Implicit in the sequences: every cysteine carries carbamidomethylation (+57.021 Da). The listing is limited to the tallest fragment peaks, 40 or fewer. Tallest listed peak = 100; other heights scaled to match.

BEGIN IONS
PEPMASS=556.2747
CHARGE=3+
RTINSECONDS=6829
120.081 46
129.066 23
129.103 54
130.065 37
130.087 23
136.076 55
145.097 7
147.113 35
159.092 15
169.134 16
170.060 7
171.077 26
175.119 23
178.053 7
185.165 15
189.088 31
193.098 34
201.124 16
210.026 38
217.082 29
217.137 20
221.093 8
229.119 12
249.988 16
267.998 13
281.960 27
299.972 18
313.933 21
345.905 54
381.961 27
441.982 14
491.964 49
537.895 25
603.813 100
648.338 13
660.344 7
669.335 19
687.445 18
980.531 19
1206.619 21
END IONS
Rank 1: TDLMPEGFKIDSWK, probability 0.90
Calculated monoisotopic mass: 1665.8072 Da | Precursor mass error: -3.0 ppm | Order not shown by the fragments: T1-D2, P5-E6, G7-K9, I10-W13
Assignments: 147.11 y1; 648.34 y5; 980.53 y8; 1206.62 y10; 603.81 y10^2+; 669.34 y11^2+; 217.08 b2; 129.10 y1-18; 130.09 y1-17; 189.09 a2; 120.08 imm. F; 159.09 imm. W

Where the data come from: The enzyme used for digestion was trypsin. MS instrument: Q Exactive.